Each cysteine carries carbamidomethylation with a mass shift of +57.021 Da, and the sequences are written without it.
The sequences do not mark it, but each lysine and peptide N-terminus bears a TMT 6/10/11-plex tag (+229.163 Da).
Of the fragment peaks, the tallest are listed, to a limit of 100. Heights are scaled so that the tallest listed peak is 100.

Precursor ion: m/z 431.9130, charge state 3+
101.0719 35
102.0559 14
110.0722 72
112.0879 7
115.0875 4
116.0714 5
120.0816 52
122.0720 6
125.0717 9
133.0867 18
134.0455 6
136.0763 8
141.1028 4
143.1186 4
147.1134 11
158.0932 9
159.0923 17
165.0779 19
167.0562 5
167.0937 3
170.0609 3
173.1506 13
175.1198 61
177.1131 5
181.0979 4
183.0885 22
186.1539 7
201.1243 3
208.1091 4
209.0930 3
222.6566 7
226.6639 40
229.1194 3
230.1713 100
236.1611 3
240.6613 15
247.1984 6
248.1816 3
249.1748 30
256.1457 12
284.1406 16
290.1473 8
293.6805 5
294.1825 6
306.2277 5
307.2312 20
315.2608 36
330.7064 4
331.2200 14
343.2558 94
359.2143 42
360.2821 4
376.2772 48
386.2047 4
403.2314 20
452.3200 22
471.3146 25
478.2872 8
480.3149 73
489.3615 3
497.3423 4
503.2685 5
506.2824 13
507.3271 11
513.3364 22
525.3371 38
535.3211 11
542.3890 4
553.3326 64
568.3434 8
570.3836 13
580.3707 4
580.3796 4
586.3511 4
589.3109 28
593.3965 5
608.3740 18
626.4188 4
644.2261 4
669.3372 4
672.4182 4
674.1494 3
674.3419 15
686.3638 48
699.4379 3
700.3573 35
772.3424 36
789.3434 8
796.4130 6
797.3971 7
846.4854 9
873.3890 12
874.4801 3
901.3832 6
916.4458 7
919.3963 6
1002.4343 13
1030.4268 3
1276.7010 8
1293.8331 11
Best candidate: LHQPWLDR (confident)
Mods: only the fixed ones; Error: -1.6 ppm; Intensity explained: 43%; Cleavages seen: 7 of 7; From protein: Glutathione S-transferase (H16_B0522, Q0K3V5); Location: 118-125; Precursor neutral mass: 1292.717 Da; Residues the ladder does not order: none
Matched peaks: imm(Q) at 101.0719 | imm(H) at 110.0722 | imm(R-NH3) at 112.0879 | y1-NH3 at 158.0932 | imm(W) at 159.0923 | y1 at 175.1198 | tag ion at 230.1713 | b2++ at 240.6613 | y2 at 290.1473 | a1 at 315.2608 | b1 at 343.2558 | y3-NH3 at 386.2047 | y3 at 403.2314 | a2 at 452.3200 | b2 at 480.3149 | a3 at 580.3796 | y4 at 589.3109 | b3 at 608.3740 | y5-NH3 at 669.3372 | y5 at 686.3638 | y6-H2O at 796.4130 | y6-NH3 at 797.3971 | b5-NH3 at 874.4801

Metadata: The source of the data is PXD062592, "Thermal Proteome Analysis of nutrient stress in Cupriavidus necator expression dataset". Species: Cupriavidus necator H16. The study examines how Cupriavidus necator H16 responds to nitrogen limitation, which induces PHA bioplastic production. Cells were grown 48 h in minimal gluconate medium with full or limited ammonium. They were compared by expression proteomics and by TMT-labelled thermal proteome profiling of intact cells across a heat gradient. The sample: strain: H16; material: cells. Digestion protease: trypsin. Acquired on Q Exactive. The peak lists were processed by MaxQuant, which moves fragments of known charge to their 1+ m/z.